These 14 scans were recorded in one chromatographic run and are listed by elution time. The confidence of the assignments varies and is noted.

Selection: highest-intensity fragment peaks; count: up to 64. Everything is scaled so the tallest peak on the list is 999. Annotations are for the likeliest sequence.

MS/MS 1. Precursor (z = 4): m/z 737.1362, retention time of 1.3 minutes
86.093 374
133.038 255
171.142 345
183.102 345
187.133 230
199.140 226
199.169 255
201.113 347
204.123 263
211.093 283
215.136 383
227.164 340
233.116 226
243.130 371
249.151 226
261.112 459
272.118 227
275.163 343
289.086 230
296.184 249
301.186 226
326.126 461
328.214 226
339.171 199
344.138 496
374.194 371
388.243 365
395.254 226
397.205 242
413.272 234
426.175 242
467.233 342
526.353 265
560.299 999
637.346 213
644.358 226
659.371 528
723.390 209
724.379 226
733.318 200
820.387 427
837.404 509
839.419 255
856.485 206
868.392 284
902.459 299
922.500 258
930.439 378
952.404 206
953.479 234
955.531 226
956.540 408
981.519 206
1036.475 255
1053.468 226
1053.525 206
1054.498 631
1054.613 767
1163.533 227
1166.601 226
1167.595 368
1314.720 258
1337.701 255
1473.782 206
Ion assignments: y5 560.30 | y6 +V 659.37 | y10 1163.53 | b2 +VV 199.14 | b4 +TL 413.27 | b5 +I 526.35 | b9 955.53 | b10 +V 1054.61 | b12 +PY 1314.72 | y8-NH3 930.44 | b4-H2O 395.25 | immonium L/I 86.09
Possible peptides:
#1 VVTLIGKDEVPYLILETDC(+57.02)QVGDIAK(+57.02) (0.20)
#2 VVTLIGKDEVPYLILETDC(+57.02)QVGD(+57.02)IAK (0.15)

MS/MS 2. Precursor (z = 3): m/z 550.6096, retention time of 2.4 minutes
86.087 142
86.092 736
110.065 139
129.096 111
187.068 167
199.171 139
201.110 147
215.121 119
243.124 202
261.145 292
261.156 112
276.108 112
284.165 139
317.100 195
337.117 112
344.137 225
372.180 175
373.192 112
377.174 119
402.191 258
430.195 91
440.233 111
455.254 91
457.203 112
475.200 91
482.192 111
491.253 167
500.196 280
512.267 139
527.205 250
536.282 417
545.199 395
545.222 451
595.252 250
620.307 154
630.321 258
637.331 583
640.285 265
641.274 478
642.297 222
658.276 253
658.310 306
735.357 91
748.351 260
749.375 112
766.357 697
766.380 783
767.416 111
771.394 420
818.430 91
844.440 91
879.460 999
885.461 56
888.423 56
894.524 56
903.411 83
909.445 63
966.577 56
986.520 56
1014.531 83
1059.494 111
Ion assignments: y2 +NK 261.16 | y4 +FQ 536.28 | y5 +T 637.33 | y6 +E 766.38 | y7 +L 879.46 | y7++ 440.23 | b4 430.20 | b5 +D 545.22 | b6 +L 658.31 | b7 +I 771.39 | y5-NH3 620.31 | b5-H2O 527.21 | b6-H2O 640.29 | internal LETF 491.25
Possible peptides:
#1 (+57.02)-GSDIDLILETFQNK (0.50)
#2 GSD(+57.02)IDLILETFQNK (0.15)

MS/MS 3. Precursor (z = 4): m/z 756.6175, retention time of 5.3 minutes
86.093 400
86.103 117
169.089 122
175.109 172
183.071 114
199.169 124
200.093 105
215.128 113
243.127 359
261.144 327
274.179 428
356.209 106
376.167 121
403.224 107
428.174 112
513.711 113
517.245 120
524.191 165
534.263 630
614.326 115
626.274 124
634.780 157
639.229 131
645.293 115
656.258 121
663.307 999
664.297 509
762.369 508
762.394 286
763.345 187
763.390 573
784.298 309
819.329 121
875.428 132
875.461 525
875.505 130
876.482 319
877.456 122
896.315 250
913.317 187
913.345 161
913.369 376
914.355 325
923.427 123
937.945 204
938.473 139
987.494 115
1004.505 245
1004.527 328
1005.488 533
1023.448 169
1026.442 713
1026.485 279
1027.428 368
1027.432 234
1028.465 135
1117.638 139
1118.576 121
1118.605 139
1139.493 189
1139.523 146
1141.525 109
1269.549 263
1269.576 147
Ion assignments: none
Possible peptides: unknown

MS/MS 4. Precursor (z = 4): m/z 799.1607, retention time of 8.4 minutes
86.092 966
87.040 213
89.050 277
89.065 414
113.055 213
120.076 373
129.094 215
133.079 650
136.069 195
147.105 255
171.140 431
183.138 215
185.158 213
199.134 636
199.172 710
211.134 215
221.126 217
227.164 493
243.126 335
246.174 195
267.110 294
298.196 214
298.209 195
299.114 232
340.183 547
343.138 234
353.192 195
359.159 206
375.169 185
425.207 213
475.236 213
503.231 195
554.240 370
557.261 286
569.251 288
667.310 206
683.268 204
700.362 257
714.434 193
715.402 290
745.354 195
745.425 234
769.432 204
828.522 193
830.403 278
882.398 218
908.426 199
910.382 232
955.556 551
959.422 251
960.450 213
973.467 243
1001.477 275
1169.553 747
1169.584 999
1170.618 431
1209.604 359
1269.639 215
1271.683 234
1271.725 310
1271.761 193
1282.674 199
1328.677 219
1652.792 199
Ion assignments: y3 +YDK 425.21 | y4 +E 554.24 | y6 +YL 830.40 | y7 +E 959.42 | y9 +PI 1169.58 | y10 +I 1282.67 | b11 1209.60 | b15-NH3 1652.79
Possible peptides:
#1 ILEPAKENEQGFLEAQIIPIEYLEYDK picked at isotope +1 (0.75)

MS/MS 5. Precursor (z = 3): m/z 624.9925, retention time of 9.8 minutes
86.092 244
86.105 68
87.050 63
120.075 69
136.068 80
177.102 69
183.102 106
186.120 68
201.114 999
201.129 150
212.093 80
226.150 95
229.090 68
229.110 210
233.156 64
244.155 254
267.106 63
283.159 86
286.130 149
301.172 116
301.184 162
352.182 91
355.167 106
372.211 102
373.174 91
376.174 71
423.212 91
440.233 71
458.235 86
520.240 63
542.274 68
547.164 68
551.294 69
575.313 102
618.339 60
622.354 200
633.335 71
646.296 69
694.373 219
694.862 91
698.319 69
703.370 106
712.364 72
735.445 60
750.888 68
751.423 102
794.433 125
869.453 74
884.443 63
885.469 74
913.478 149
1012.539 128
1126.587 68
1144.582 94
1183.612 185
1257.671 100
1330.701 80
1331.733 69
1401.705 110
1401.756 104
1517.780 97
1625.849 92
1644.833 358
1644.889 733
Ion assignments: y2 +PK(+57.02) 301.18 | y8 913.48 | y9 +V 1012.54 | y12++ +DFI 694.37 | y14++ +SL 794.43 | y15 +G 1644.89 | b4 373.17 | b4-H2O 355.17 | b12-H2O++ 633.34
Possible peptides:
#1 DLGSLDFIVHSVAFAPK(+57.02) (0.30)
#2 DLGSLDFIVH(+57.02)SVAFAPK (0.05)

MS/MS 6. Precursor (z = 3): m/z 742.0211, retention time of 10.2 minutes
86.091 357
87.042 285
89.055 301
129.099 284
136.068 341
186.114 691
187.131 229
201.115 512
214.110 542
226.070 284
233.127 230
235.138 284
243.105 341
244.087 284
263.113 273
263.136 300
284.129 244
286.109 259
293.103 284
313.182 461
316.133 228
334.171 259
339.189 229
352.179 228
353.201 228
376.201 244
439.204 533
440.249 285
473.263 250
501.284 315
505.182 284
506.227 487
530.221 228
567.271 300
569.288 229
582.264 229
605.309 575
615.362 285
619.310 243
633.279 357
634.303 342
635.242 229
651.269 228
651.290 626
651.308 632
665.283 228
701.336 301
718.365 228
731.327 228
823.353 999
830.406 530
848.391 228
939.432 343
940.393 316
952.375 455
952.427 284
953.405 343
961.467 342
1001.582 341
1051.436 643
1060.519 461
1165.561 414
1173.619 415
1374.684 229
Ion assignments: y5 651.29 | y7 +GD 823.35 | y8 +E 952.38 | y9 +V 1051.44 | b3 +NVV 313.18 | b6 +YEI 718.37 | b8 +EN 961.47 | b9 +V 1060.52 | b10 +L 1173.62 | y1-H2O 129.10 | y5-H2O 633.28 | b6-NH3 701.34
Possible peptides:
#1 NVVYEIENVLVEGDPN(+0.98)YEK (0.45)

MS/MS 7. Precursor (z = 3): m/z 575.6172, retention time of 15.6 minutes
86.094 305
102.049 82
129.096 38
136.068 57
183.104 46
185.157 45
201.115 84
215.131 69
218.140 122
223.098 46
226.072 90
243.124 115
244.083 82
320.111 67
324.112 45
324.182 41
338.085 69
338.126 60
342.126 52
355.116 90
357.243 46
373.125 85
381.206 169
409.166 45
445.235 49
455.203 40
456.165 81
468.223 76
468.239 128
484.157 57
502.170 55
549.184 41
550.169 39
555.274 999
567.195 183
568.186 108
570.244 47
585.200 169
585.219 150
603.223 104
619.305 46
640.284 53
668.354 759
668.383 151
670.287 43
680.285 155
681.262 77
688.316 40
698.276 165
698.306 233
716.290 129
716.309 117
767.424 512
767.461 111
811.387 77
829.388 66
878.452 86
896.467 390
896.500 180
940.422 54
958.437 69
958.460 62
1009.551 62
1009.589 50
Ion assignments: y3 +YAK 381.21 | y4 +S 468.24 | y5 +S 555.27 | y6 +L 668.35 | y7 +V 767.42 | y8 +E 896.47 | y9 +I 1009.55 | b4 502.17 | b5 +T 603.22 | b6 +I 716.31 | b7 +I 829.39 | b8 +E 958.44 | y8-H2O 878.45 | b3-H2O 355.12 | b4-H2O 484.16 | b5-H2O 585.22 | b6-H2O 698.31 | b7-H2O 811.39 | b8-H2O 940.42 | internal SSYA 409.17 | immonium L/I 86.09
Possible peptides:
#1 ENEETIIEVLSSYAK (0.75)

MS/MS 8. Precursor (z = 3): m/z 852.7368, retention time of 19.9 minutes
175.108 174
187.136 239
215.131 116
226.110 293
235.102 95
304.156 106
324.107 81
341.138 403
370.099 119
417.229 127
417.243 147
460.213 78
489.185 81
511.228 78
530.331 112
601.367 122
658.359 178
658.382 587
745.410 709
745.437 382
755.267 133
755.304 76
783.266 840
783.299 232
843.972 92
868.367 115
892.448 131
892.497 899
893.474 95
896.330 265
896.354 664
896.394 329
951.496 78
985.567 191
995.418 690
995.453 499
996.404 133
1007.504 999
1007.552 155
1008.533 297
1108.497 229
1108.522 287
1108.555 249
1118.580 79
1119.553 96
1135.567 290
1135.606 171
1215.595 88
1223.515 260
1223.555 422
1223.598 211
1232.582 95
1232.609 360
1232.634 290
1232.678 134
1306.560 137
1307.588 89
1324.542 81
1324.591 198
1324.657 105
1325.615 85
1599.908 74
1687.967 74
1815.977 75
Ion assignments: y2 +ER 304.16 | y3 +I 417.24 | y4 +I 530.33 | y5 +A 601.37 | y6 +G 658.38 | y7 +S 745.41 | y8 +F 892.50 | y9 +D 1007.50 | y10 +Q 1135.57 | y11 +P 1232.63 | b3 +C(+39.99)EP 370.10 | b6 +FEH 783.27 | b7 +L 896.35 | b8 +V 995.42 | b9 +I 1108.52 | b10 +D 1223.56 | b11 +T 1324.59 | y11-NH3 1215.60 | b11-H2O 1306.56 | internal PFEH 511.23
Possible peptides:
#1 C(+39.99)EPFEHLVIDTPQDFSGAIIER (0.70)

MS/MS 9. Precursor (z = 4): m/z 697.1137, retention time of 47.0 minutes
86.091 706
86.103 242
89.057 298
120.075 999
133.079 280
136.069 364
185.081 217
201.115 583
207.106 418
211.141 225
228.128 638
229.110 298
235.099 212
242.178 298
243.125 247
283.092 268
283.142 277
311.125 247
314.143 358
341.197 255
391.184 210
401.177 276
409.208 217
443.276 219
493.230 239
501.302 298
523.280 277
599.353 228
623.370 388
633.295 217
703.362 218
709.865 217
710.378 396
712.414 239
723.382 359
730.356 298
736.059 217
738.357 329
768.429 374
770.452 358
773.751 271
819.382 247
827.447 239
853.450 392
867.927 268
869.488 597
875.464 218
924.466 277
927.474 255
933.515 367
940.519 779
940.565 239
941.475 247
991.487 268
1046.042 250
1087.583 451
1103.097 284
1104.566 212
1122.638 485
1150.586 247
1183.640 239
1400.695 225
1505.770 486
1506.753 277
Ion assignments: y7 768.43 | y8 +T 869.49 | y9 +A 940.52 | y10 +F 1087.58 | y13++ +PSF 709.87 | y14 +S 1505.77 | y16++ +SI 853.45 | b6 770.45 | b7 +Y 933.52 | b2-NH3 283.14 | b9-NH3 1150.59
Possible peptides:
#1 (+57.02)-NKPLIFYFSISPSFFATTAQHLAK (0.20)
#2 NK(+57.02)PLIFYFSISPSFFATTAQHLAK (0.15)

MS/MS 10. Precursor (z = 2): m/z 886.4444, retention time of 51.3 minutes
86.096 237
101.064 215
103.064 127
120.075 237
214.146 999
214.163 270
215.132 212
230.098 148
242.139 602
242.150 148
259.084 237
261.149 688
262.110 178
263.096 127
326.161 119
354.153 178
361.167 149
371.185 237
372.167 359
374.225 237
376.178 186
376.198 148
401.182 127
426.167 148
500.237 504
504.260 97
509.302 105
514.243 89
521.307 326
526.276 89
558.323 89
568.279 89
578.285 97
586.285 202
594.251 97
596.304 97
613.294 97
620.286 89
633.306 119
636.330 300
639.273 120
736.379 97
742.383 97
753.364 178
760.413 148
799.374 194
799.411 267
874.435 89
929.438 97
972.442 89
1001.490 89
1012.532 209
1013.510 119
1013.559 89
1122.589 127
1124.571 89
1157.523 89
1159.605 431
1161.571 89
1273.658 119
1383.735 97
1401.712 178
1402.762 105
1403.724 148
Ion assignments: y4 521.31 | y5 +D 636.33 | y6 +Y 799.41 | y11 1401.71 | b2 +(+57.02)-AL 242.15 | b3 +E 371.19 | b4 +E 500.24 | b7 +LFN 874.44 | b6-H2O 742.38 | immonium L/I 86.10
Possible peptides:
#1 (+57.02)-ALEELFNVYDFLNK (0.75)

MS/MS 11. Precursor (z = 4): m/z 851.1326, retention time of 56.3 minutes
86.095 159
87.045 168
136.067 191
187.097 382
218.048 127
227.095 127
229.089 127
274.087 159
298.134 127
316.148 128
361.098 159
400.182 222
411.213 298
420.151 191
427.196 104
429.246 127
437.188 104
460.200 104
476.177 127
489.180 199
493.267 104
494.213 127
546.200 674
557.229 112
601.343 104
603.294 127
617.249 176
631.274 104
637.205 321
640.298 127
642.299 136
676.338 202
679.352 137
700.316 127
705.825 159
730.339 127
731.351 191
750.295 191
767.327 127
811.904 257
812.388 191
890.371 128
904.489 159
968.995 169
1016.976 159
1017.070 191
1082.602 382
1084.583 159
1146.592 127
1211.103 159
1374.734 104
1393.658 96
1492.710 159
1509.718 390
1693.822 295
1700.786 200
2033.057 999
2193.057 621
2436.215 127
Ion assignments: y6 676.34 | y11++ 640.30 | y12++ +M 705.83 | y13 +V 1509.72 | y14++ +I 811.90 | y15 +A 1693.82 | y18 +PEL 2033.06 | y19 +C(+57.02) 2193.06 | y21++ +EV 1211.10 | b3 +C(+39.99)IY 420.15 | b5 +C(+57.02)G 637.21 | b6 +L 750.30 | y10-NH3++ 603.29 | y13-NH3 1492.71 | immonium L/I 86.10
Possible peptides:
#1 C(+39.99)IYC(+57.02)GLC(+57.02)AEVC(+57.02)PELAIVMGNRFENASTQR (0.40)

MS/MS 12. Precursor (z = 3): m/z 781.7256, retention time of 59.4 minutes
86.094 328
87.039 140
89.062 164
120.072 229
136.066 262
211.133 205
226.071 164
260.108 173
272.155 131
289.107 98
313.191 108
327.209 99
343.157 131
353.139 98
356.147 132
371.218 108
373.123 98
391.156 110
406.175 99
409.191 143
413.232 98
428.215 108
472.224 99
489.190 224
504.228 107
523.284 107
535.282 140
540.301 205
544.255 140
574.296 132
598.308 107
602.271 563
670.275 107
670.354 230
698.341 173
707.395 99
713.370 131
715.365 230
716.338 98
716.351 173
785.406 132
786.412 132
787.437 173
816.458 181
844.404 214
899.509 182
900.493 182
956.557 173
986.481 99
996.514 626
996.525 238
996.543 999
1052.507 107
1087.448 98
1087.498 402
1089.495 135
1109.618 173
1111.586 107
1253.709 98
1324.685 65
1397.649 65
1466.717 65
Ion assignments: y6 786.41 | y8 +PL 996.54 | y9 +L 1109.62 | b4 489.19 | b5 +L 602.27 | b6 +L 715.37 | b7 +E 844.40 | b9 +NE 1087.50 | b6-NH3 698.34 | internal PLDTI 540.30 | immonium L/I 86.09
Possible peptides:
#1 (+57.02)-TTDNLLENEFLPLDTIYFK (0.20)
#2 (+57.02)-TTDNLLENEFLPLDTLYFK (0.20)

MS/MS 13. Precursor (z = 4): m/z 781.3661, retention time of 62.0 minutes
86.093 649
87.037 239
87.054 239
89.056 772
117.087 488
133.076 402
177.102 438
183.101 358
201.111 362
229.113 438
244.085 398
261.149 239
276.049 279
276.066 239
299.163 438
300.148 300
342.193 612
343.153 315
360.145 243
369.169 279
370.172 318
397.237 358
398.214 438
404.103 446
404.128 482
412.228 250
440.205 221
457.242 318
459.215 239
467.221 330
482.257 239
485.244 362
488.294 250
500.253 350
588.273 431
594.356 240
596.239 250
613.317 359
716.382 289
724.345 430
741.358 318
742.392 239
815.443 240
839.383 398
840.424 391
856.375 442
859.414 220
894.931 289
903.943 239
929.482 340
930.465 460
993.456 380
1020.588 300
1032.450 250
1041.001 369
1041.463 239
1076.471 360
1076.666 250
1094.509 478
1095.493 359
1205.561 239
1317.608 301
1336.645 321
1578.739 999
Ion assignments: y3 +HNK 398.21 | y4 +S 485.24 | y5 +Q 613.32 | y6 +Q 741.36 | y7 +D 856.38 | y8 +H 993.46 | y9 +T 1094.51 | y13 1578.74 | b9 929.48 | b12 +LC(+57.02)D 1317.61 | y6-NH3 724.35 | y9-H2O 1076.47 | y15-NH3++ 894.93 | y17-NH3++ 1032.45 | b8-H2O 840.42 | immonium N 87.05
Possible peptides:
#1 LDLMSALNALC(+57.02)DQVLENQTHDQQSHNK (0.40)

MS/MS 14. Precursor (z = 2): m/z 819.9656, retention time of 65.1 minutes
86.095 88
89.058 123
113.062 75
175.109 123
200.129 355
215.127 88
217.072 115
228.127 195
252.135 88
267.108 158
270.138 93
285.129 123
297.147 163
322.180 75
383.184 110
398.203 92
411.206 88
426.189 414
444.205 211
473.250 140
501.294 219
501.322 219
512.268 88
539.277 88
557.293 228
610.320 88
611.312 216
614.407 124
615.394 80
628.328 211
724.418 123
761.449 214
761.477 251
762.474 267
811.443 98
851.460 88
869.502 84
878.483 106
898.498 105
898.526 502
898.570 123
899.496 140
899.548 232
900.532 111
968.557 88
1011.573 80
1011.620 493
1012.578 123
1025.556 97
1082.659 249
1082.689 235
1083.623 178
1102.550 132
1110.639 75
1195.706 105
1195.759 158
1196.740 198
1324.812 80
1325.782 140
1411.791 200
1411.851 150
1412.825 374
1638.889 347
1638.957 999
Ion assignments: y5 501.32 | y6 +L 614.41 | y7 +F 761.48 | y8 +H 898.53 | y9 +L 1011.62 | y10 +A 1082.66 | y11 +L 1195.76 | y12 +E 1324.81 | y13 +S 1411.79 | b4 444.21 | b5 +L 557.29 | b6 +A 628.33 | b8 +LH 878.48 | b9 +F 1025.56 | b5-H2O 539.28 | b6-H2O 610.32 | p-NH3++ 811.44 | p 1638.96 | immonium L/I 86.10
Possible peptides:
#1 (+57.02)-GLSELALHFLGGVLR (0.55)
#2 GLSE(+57.02)LALHFLGGVLR (0.10)

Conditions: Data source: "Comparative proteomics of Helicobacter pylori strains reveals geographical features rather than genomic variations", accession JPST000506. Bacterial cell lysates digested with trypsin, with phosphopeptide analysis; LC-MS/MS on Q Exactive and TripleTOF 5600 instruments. Sample details: organism: Helicobacter pylori. Digestion enzyme: trypsin.